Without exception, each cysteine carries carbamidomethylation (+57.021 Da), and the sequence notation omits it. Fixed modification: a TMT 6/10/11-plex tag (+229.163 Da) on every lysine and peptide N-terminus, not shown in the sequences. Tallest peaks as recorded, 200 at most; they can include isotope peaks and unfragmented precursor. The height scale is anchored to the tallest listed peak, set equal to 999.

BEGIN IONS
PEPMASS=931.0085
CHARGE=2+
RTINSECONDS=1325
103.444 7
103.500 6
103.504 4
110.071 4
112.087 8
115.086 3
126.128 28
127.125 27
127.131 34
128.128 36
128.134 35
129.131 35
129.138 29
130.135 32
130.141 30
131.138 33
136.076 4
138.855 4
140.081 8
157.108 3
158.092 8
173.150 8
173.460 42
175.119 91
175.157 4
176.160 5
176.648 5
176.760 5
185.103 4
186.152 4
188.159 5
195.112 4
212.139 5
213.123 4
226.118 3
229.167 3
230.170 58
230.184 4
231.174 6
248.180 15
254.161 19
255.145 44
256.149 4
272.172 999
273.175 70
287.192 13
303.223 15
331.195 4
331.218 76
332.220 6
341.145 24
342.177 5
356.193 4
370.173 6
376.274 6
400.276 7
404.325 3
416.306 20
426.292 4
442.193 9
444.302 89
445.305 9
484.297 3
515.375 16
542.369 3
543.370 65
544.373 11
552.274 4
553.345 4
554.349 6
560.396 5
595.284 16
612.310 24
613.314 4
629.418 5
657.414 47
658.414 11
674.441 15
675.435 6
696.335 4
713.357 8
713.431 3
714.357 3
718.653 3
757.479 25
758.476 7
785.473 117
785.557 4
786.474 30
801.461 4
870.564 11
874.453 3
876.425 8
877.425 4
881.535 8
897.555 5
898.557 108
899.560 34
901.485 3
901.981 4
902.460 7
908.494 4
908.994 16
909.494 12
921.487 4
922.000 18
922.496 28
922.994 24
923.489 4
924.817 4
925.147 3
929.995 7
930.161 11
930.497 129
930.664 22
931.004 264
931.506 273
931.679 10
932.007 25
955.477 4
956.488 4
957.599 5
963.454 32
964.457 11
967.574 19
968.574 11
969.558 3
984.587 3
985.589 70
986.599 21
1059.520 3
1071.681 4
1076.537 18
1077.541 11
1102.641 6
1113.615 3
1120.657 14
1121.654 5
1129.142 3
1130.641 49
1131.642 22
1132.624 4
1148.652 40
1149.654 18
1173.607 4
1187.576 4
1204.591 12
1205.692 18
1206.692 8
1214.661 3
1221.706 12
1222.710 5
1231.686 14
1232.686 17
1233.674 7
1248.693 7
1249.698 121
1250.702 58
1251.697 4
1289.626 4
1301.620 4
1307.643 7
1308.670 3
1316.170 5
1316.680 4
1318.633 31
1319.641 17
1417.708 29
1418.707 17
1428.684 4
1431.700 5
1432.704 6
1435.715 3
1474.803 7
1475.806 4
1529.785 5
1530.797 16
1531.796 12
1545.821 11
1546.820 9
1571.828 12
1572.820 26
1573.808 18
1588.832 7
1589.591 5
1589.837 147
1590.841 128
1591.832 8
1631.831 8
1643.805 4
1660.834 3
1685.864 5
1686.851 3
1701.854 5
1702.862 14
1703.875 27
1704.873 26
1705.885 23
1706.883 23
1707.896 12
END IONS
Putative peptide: TIVNQISYTPQDPR [99%]
PTMs: only the fixed ones
Explained intensity: 84%
Protein match: Glutamine-dependent NAD(+) synthetase (NADSYN1, Q6IA69)
Position in protein: 393-406
Taxon: Homo sapiens
Residues whose order the peaks leave open: P10-Q11
Fragment assignments: {"112.087": "immonium R-NH3", "126.128": "reporter", "127.125": "reporter", "127.131": "reporter", "128.128": "reporter", "128.134": "reporter", "129.131": "reporter", "129.138": "reporter", "130.135": "reporter", "130.141": "reporter", "131.138": "reporter", "136.076": "immonium Y", "157.108": "y1-H2O+", "158.092": "y1-NH3+", "175.119": "y1+", "226.118": "internal PQ", "230.170": "whole tag", "231.174": "whole tag iso1", "254.161": "y2-H2O+", "255.145": "y2-NH3+", "256.149": "y2-NH3+ iso1", "272.172": "y2+", "273.175": "y2+ iso1", "303.223": "a1+", "331.218": "b1+", "332.220": "b1+ iso1", "341.145": "internal PQD", "342.177": "internal VNQ", "356.193": "internal NQI", "370.173": "y3-NH3+", "416.306": "a2+", "426.292": "b2-H2O+", "442.193": "internal TPQD", "444.302": "b2+", "445.305": "b2+ iso1", "515.375": "a3+", "543.370": "b3+", "544.373": "b3+ iso1", "595.284": "y5-NH3+", "612.310": "y5+", "613.314": "y5+ iso1", "629.418": "a4+", "657.414": "b4+", "658.414": "b4+ iso1", "696.335": "y6-NH3+", "713.357": "y6+", "714.357": "y6+ iso1", "757.479": "a5+", "758.476": "a5+ iso1", "785.473": "b5+", "786.474": "b5+ iso1", "870.564": "a6+", "876.425": "y7+", "877.425": "y7+ iso1", "881.535": "b6-NH3+", "898.557": "b6+", "899.560": "b6+ iso1", "922.000": "precursor-H2O++", "922.496": "precursor-NH3++", "922.994": "precursor-NH3++ iso1", "923.489": "precursor-NH3++ iso2", "931.004": "precursor++", "931.506": "precursor++ iso1", "932.007": "precursor++ iso2", "957.599": "a7+", "963.454": "y8+", "964.457": "y8+ iso1", "967.574": "b7-H2O+", "968.574": "b7-H2O+ iso1", "985.589": "b7+", "986.599": "b7+ iso1", "1059.520": "y9-NH3+", "1076.537": "y9+", "1077.541": "y9+ iso1", "1120.657": "a8+", "1121.654": "a8+ iso1", "1130.641": "b8-H2O+", "1131.642": "b8-H2O+ iso1", "1148.652": "b8+", "1149.654": "b8+ iso1", "1187.576": "y10-NH3+", "1204.591": "y10+", "1221.706": "a9+", "1222.710": "a9+ iso1", "1231.686": "b9-H2O+", "1232.686": "b9-H2O+ iso1", "1249.698": "b9+", "1250.702": "b9+ iso1", "1251.697": "b9+ iso2", "1301.620": "y11-NH3+", "1318.633": "y11+", "1319.641": "y11+ iso1", "1417.708": "y12+", "1418.707": "y12+ iso1", "1474.803": "b11+", "1475.806": "b11+ iso1", "1530.797": "y13+", "1531.796": "y13+ iso1", "1571.828": "b12-H2O+", "1572.820": "b12-NH3+", "1589.837": "b12+", "1590.841": "b12+ iso1", "1591.832": "b12+ iso2"}

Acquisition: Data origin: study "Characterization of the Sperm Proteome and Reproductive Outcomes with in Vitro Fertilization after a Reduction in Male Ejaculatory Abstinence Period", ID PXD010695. Species: Homo sapiens. Sample details: material: sperm from semen; clinical group: normal. The sample was digested using trypsin. Instrument and fragmentation method: Orbitrap Fusion, HCD.